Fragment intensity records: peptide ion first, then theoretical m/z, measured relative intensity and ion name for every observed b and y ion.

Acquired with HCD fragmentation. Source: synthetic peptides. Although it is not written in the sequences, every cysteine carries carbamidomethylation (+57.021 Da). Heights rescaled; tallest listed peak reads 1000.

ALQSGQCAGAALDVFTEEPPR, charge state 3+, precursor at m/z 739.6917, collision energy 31
1) 875.426|1000 [y7]
2) 728.357|885 [y6]
3) 369.224|790 [y3]
4) 175.119|335 [y1]
5) 627.310|332 [y5]
6) 498.267|314 [y4]
7) 1015.463|223 [b11]
8) 1089.521|223 [y9]
9) 974.494|206 [y8]
10) 185.128|204 [b2]
11) 313.187|193 [b3]
12) 816.367|183 [b8]
13) 272.172|140 [y2]
14) 400.219|121 [b4]
15) 944.425|113 [b10]
16) 1202.605|101 [y10]
17) 585.299|81 [b6]
18) 745.330|55 [b7]
19) 873.388|53 [b9]
20) 1342.642|36 [b14]
21) 487.751|30 [y8^2]
22) 1401.701|30 [y13]
23) 1073.515|30 [y20^2]
24) 364.682|27 [y6^2]
25) 1273.642|10 [y11]
26) 1243.574|8 [b13]

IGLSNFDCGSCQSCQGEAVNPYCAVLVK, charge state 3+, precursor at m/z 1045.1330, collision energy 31
1) 1063.560|1000 [y9]
2) 949.518|790 [y8]
3) 147.113|364 [y1]
4) 359.265|289 [y3]
5) 1162.629|267 [y10]
6) 1051.451|204 [b10]
7) 246.181|193 [y2]
8) 747.367|192 [b7]
9) 284.197|175 [b3]
10) 171.113|169 [b2]
11) 475.262|168 [y8^2]
12) 1233.666|141 [y11]
13) 485.272|139 [b5]
14) 1339.541|137 [b12]
15) 371.229|116 [b4]
16) 632.340|114 [b6]
17) 689.401|106 [y6]
18) 532.284|103 [y9^2]
19) 1211.482|82 [b11]
20) 852.465|76 [y7]
21) 1419.730|67 [y13]
22) 458.334|61 [y4]
23) 529.371|50 [y5]
24) 774.398|42 [y14^2]
25) 1426.573|36 [b13]
26) 1362.709|12 [y12]
27) 1325.064|8 [y23^2]
28) 854.413|7 [y15^2]

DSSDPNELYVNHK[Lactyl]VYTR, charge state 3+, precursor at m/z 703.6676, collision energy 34
1) 852.939|1000 [y13^2]
2) 989.516|829 [y7]
3) 1251.648|688 [y9]
4) 1088.585|675 [y8]
5) 203.066|652 [b2]
6) 626.328|401 [y9^2]
7) 738.414|387 [y5]
8) 538.298|375 [y4]
9) 875.473|343 [y6]
10) 175.119|341 [y1]
11) 804.412|324 [y12^2]
12) 439.230|302 [y3]
13) 1364.732|295 [y10]
14) 682.870|290 [y10^2]
15) 495.262|147 [y7^2]
16) 438.240|135 [y6^2]
17) 276.167|120 [y2]
18) 405.125|117 [b4]
19) 544.796|104 [y8^2]
20) 747.391|101 [y11^2]
21) 1493.775|87 [y11]
22) 910.452|81 [y14^2]
23) 290.098|55 [b3]
24) 1607.818|51 [y12]
25) 953.968|42 [y15^2]

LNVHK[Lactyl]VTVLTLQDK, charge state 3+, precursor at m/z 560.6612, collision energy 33
1) 604.330|1000 [y5]
2) 717.414|793 [y6]
3) 503.282|390 [y4]
4) 864.494|305 [b7]
5) 763.446|294 [b6]
6) 262.140|282 [y2]
7) 816.483|273 [y7]
8) 664.378|256 [b5]
9) 390.198|251 [y3]
10) 917.530|200 [y8]
11) 228.134|176 [b2]
12) 963.562|156 [b8]
13) 432.751|149 [b7^2]
14) 147.113|106 [y1]
15) 464.262|103 [b4]
16) 677.390|68 [y11^2]
17) 1016.599|53 [y9]
18) 1216.715|47 [y10]
19) 359.211|40 [y6^2]
20) 302.669|31 [y5^2]
21) 482.285|30 [b8^2]
22) 783.946|30 [y13^2]
23) 332.692|27 [b5^2]
24) 726.925|26 [y12^2]
25) 327.203|23 [b3]
26) 1076.646|22 [b9]
27) 589.351|21 [b10^2]

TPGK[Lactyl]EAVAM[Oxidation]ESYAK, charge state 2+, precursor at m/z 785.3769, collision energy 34
1) 815.360|1000 [y7]
2) 1114.509|961 [y10]
3) 734.853|933 [y13^2]
4) 985.466|885 [y9]
5) 456.245|779 [b4]
6) 218.150|717 [y2]
7) 468.245|599 [y4]
8) 1371.646|570 [y12]
9) 914.429|547 [y8]
10) 147.113|426 [y1]
11) 755.393|356 [b7]
12) 381.213|352 [y3]
13) 199.108|337 [b2]
14) 585.288|311 [b5]
15) 597.288|296 [y5]
16) 826.430|279 [b8]
17) 656.325|262 [b6]
18) 744.323|230 [y6]
19) 1314.625|213 [y11]
20) 256.129|162 [b3]
21) 487.237|117 [b9^2]
22) 413.719|109 [b8^2]
23) 973.466|75 [b9]
24) 595.274|75 [b11^2]
25) 1189.541|71 [b11]
26) 1102.509|58 [b10]

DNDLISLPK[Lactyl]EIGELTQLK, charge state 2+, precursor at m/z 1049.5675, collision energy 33
1) 345.104|1000 [b3]
2) 1327.747|859 [y11]
3) 458.188|341 [b4]
4) 1527.863|248 [y13]
5) 788.451|210 [y7]
6) 230.077|194 [b2]
7) 901.535|114 [y8]
8) 602.387|106 [y5]
9) 489.303|102 [y4]
10) 1030.578|98 [y9]
11) 1440.831|92 [y12]
12) 664.377|89 [y11^2]
13) 1068.557|66 [b9]
14) 658.304|51 [b6]
15) 571.272|48 [b5]
16) 1640.947|42 [y14]
17) 260.197|40 [y2]
18) 1230.694|39 [y10]
19) 731.430|35 [y6]
20) 388.255|34 [y3]
21) 147.113|22 [y1]
22) 771.388|20 [b7]
23) 720.919|11 [y12^2]

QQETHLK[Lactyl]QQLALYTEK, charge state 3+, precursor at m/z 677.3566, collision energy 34
1) 724.388|1000 [y6]
2) 147.113|669 [y1]
3) 377.203|620 [y3]
4) 540.266|576 [y4]
5) 653.350|503 [y5]
6) 737.358|490 [b6]
7) 837.472|478 [y7]
8) 276.155|329 [y2]
9) 965.530|220 [y8]
10) 887.473|167 [y14^2]
11) 533.270|160 [b8^2]
12) 937.474|108 [b7]
13) 1293.705|107 [y10]
14) 772.428|100 [y12^2]
15) 1065.532|86 [b8]

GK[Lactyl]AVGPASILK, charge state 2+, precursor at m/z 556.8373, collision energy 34
1) 855.530|1000 [y9]
2) 258.145|935 [b2]
3) 329.182|865 [b3]
4) 685.424|841 [y7]
5) 784.493|566 [y8]
6) 628.403|259 [y6]
7) 147.113|153 [y1]
8) 460.313|127 [y4]
9) 260.197|97 [y2]
10) 373.281|72 [y3]
11) 428.250|41 [b4]
12) 528.327|28 [y10^2]
13) 531.350|21 [y5]
14) 485.272|14 [b5]

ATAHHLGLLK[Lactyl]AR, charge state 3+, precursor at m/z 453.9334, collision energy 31
1) 175.119|1000 [y1]
2) 446.272|589 [y3]
3) 729.462|531 [y6]
4) 559.356|524 [y4]
5) 842.546|285 [y7]
6) 558.835|252 [y9^2]
7) 688.353|188 [b7]
8) 246.156|186 [y2]
9) 173.092|180 [b2]
10) 518.247|160 [b5]
11) 979.605|152 [y8]
12) 594.354|152 [y10^2]
13) 672.440|116 [y5]
14) 644.878|103 [y11^2]
15) 401.222|74 [b8^2]
16) 280.182|70 [y4^2]
17) 259.627|59 [b5^2]
18) 344.680|56 [b7^2]
19) 316.169|34 [b6^2]
20) 223.640|32 [y3^2]
21) 801.437|26 [b8]
22) 381.188|22 [b4]
23) 914.521|20 [b9]
24) 421.777|18 [y7^2]
25) 457.764|15 [b9^2]

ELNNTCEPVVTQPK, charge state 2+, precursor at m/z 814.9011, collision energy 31
1) 244.166|1000 [y2]
2) 768.461|690 [y7]
3) 572.267|552 [b5]
4) 147.113|366 [y1]
5) 473.272|360 [y4]
6) 372.224|358 [y3]
7) 1057.535|351 [y9]
8) 243.134|323 [b2]
9) 357.177|314 [b3]
10) 572.340|278 [y5]
11) 471.220|199 [b4]
12) 897.504|115 [y8]
13) 693.838|114 [y12^2]
14) 1272.625|18 [y11]

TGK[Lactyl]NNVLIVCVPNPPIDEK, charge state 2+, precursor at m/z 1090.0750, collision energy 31
1) 698.372|1000 [y6]
2) 909.468|718 [y8]
3) 686.347|275 [b6]
4) 359.193|158 [b3]
5) 1008.536|140 [y9]
6) 799.431|138 [b7]
7) 601.319|114 [y5]
8) 1011.583|114 [b9]
9) 912.515|97 [b8]
10) 473.235|91 [b4]
11) 391.182|82 [y3]
12) 147.113|71 [y1]
13) 587.278|69 [b5]
14) 812.415|65 [y7]
15) 276.155|37 [y2]
16) 1168.567|16 [y10]
17) 504.266|12 [y4]
18) 1493.803|5 [y13]
19) 1267.635|4 [y11]

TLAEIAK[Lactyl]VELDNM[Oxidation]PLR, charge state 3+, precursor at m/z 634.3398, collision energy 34
1) 215.139|1000 [b2]
2) 175.119|638 [y1]
3) 385.256|603 [y3]
4) 874.445|477 [y7]
5) 1003.488|368 [y8]
6) 761.361|319 [y6]
7) 1102.556|271 [y9]
8) 286.176|190 [b3]
9) 646.334|172 [y5]
10) 528.303|172 [b5]
11) 415.219|146 [b4]
12) 288.203|125 [y2]